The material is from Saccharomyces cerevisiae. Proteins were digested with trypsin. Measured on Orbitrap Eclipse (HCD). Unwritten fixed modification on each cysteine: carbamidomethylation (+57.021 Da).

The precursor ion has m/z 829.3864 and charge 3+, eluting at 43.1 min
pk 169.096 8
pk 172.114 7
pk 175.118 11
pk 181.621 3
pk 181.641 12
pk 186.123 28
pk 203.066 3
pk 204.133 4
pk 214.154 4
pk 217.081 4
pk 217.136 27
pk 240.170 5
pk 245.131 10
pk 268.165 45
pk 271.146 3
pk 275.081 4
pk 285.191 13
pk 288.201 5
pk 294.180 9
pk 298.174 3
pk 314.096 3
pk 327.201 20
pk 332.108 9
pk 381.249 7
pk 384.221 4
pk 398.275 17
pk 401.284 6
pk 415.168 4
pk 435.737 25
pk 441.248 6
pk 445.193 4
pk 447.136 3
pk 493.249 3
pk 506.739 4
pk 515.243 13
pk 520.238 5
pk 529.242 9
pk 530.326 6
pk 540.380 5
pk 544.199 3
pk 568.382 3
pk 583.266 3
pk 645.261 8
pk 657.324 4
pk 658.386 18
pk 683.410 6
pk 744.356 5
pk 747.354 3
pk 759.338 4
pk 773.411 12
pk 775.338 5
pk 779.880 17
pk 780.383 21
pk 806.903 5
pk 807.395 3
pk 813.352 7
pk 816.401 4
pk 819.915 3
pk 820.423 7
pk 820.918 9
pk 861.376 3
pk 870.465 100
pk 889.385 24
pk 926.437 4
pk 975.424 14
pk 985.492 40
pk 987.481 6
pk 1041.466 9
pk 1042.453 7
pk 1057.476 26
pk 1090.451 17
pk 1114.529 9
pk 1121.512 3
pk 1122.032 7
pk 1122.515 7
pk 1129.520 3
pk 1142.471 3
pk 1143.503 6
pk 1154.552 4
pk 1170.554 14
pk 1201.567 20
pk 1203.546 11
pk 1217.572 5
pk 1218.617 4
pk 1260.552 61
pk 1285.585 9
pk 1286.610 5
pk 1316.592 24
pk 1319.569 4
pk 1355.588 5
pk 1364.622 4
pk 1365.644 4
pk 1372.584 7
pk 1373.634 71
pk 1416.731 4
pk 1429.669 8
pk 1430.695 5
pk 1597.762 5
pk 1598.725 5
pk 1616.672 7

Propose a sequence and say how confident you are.
MLTEYHNPAIDSEDPDQELIR (very strong, 99%)

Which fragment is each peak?
int PA 169.10
y(1) 175.12
int DS 203.07
int SE 217.08
a(2) 217.14
b(2) 245.13
y(2) 288.20
int DSE-H2O 314.10
int DSE 332.11
y(3) 401.28
int YHN 415.17
y(7)²⁺ 435.74
b(7)²⁺ 445.19
int DSED 447.14
y(8)²⁺ 493.25
b(9)-H2O²⁺ 520.24
b(9)²⁺ 529.24
y(4) 530.33
int PDQEL 583.27
y(5) 658.39
y(6) 773.41
b(6) 775.34
y(7) 870.47
b(7) 889.39
y(8) 985.49
b(9) 1057.48
y(9) 1114.53
y(19)²⁺ 1121.51
b(10) 1170.55
y(10) 1201.57
b(11) 1285.59
y(11) 1316.59
b(12)-NH3 1355.59
y(12) 1429.67
y(14) 1597.76
b(14) 1616.67